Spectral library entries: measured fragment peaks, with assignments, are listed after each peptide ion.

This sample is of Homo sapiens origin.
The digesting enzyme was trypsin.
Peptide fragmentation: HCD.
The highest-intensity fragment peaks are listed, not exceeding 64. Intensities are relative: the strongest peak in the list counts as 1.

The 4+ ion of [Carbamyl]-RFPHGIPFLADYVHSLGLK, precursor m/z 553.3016
(120.081 0.092) <F immonium>
(129.102 0.097) <y1-H2O>
(130.086 0.107) <y1-NH3>
(136.075 0.175) <Y immonium>
(143.118 0.064)
(147.112 0.117) <y1>
(163.087 0.049)
(175.118 0.078)
(185.164 0.106)
(200.114 0.047) <b1>
(217.133 0.559) <FP-CO internal>
(225.098 0.059) <HS internal>
(233.164 0.144)
(235.108 0.058)
(245.128 0.448) <FP internal>
(258.144 0.060) <SLG internal>
(262.118 0.048)
(277.153 0.346)
(291.150 0.740) <b4^2+>
(298.158 0.058)
(305.663 0.102)
(317.218 0.099) <y3>
(319.661 1.000) <b5^2+>
(327.700 0.068) <y6^2+>
(347.182 0.097) <b2>
(358.211 0.129) <IPF internal>
(362.205 0.288)
(376.203 0.158) <b6^2+>
(395.204 0.052) <HSLG internal>
(429.251 0.056) <PFLA internal>
(430.303 0.058) <y4>
(444.234 0.189) <b3>
(484.268 0.058)
(490.279 0.061)
(498.263 0.093) <b8^2+>
(508.288 0.047)
(516.282 0.048) <y9^2+>
(517.334 0.226) <y5>
(526.341 0.063)
(538.299 0.048)
(544.276 0.117) <PFLAD internal>
(581.297 0.050) <b4>
(603.364 0.053)
(608.340 0.075) <y11^2+>
(621.288 0.098) <b5-NH3>
(636.384 0.057) <y6-H2O>
(638.315 0.237) <b5>
(647.842 0.058) <b11^2+>
(654.392 0.286) <y6>
(680.404 0.057)
(706.377 0.089)
(708.397 0.063)
(723.404 0.212) <a6>
(730.419 0.073)
(734.382 0.057)
(751.399 0.274) <b6>
(753.476 0.068)
(754.434 0.054)
(916.526 0.088) <y8>
(956.492 0.051)
(1031.551 0.164) <y9>
(1102.588 0.230) <y10>
(1215.667 0.093) <y11>
(1216.693 0.052)
Confidence: high

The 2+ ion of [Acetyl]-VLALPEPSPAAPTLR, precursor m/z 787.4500
(110.072 0.082)
(114.092 0.032) <a1>
(120.081 0.206)
(129.102 0.104)
(130.086 0.032)
(136.076 0.138)
(143.118 0.058)
(147.113 0.089)
(159.092 0.047)
(171.113 0.067) <PT-CO internal>
(173.128 0.033)
(175.119 0.077) <y1>
(185.092 0.052) <PS internal>
(185.165 0.049)
(199.108 0.086) <PT internal>
(199.180 0.036)
(201.123 0.048)
(213.159 0.050)
(215.139 0.032) <TL internal>
(227.103 0.149) <PE internal>
(227.175 0.191) <a2>
(228.135 0.032)
(237.159 0.047) <b2-H2O>
(242.150 0.038)
(243.134 0.045)
(250.119 0.150)
(255.170 0.392) <b2>
(278.114 0.094)
(282.090 0.111)
(284.197 0.034)
(300.156 0.039)
(308.196 0.040) <b3-H2O>
(326.207 0.812) <b3>
(363.220 0.096) <y7^2+>
(382.208 0.033)
(391.199 0.084)
(395.172 0.049)
(439.294 0.047) <b4>
(441.252 0.050)
(455.262 0.100) <y9^2+>
(486.309 0.055) <y4>
(511.249 0.066)
(542.245 0.037)
(554.344 0.043)
(568.310 0.037) <y11^2+>
(624.853 0.033) <y12^2+>
(667.425 0.219)
(725.434 0.091) <y7>
(772.350 0.052)
(871.419 0.033)
(909.516 0.423) <y9>
(934.589 0.042)
(942.460 0.045)
(989.525 0.054)
(1013.485 0.072)
(1038.553 0.038) <y10>
(1109.514 0.033)
(1112.551 0.038)
(1135.611 1.000) <y11>
(1182.602 0.049)
(1183.602 0.053)
(1248.712 0.049)
(1319.715 0.034)
(1320.722 0.038)
Confidence: high

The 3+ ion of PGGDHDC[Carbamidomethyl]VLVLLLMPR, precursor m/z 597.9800
(129.102 0.465)
(130.066 0.111)
(130.086 0.157)
(136.075 0.516)
(147.112 0.396)
(159.092 0.093)
(169.097 0.277)
(175.118 0.495) <y1>
(184.073 0.562)
(185.164 0.281)
(187.144 0.105)
(197.129 0.259)
(199.181 0.436)
(201.123 0.297)
(211.144 0.128)
(213.159 0.135)
(214.118 0.313)
(215.139 0.317)
(227.175 0.385)
(239.212 0.167)
(243.133 0.318)
(254.150 0.096)
(255.144 0.320) <y2-NH3>
(260.195 0.109)
(269.149 0.151)
(272.172 0.249) <y2>
(277.117 0.245)
(286.104 0.103)
(294.181 0.410)
(314.171 0.164)
(329.143 0.097)
(338.280 0.165)
(356.216 0.093)
(370.128 0.135) <b7^2+>
(377.200 0.099)
(403.212 0.435) <y3>
(405.664 0.322)
(407.265 0.108)
(419.660 0.405) <b8^2+>
(431.191 0.110)
(476.204 0.107) <b9^2+>
(485.259 0.155)
(516.297 1.000) <y4>
(576.270 0.104)
(588.285 0.128)
(607.341 0.430)
(629.382 0.825) <y5>
(716.355 0.102)
(720.423 0.526)
(739.248 0.108) <b7>
(742.464 0.973) <y6>
(807.425 0.252)
(829.448 0.373)
(838.317 0.669) <b8>
(841.533 0.515) <y7>
(867.488 0.342)
(932.524 0.100)
(951.400 0.574) <b9>
(954.608 0.106) <y8>
(955.613 0.116) <y8 M+1>
(982.530 0.555)
(984.469 0.278)
(1050.461 0.261) <b10>
(1096.557 0.319)
Confidence: high